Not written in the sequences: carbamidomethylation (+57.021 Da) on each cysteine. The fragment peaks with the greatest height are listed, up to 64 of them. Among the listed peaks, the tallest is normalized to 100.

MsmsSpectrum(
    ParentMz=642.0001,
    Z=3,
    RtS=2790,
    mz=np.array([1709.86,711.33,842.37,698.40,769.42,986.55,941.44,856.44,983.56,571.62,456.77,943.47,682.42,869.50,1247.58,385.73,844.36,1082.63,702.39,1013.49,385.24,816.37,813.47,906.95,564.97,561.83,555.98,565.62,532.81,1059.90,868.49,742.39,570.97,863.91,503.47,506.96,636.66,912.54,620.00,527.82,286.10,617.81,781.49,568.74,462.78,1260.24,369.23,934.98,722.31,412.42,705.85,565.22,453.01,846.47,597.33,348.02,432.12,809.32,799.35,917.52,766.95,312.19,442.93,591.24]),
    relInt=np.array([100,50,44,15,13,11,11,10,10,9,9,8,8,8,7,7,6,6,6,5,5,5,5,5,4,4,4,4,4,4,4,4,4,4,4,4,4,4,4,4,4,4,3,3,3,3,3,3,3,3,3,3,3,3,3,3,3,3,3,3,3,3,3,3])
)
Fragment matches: 312.19 b3; 456.77 b8++; 532.81 b10-H2O++; 682.42 b6; 698.40 internal PLKEMV; 711.33 y6; 813.47 b7; 842.37 y7; 912.54 b8; 941.44 y8; 983.56 b9; 1082.63 b10; 1709.86 y15
Rank 1: LTPLKEMVAVMSNEYAK, near certain, 99%
Modified residues: none
Chemical formula: C85H142N20O26S2
Calculated mass: 1922.9846 Da
Explained intensity: 53%
From protein: Kdo domain containing protein (SAMN05444388_105263, A0A1M5P7I4)
Residues: 199-215
Organism: Flavobacterium johnsoniae
Measured neutral mass: 1922.978 Da
Stretches of unproven order: L1-T2, L4-E6, S12-K17

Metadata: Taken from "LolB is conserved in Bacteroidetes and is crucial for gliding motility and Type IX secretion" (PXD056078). The analysed material came from Flavobacterium johnsoniae. The digesting enzyme was trypsin. Analysis was carried out on timsTOF Pro.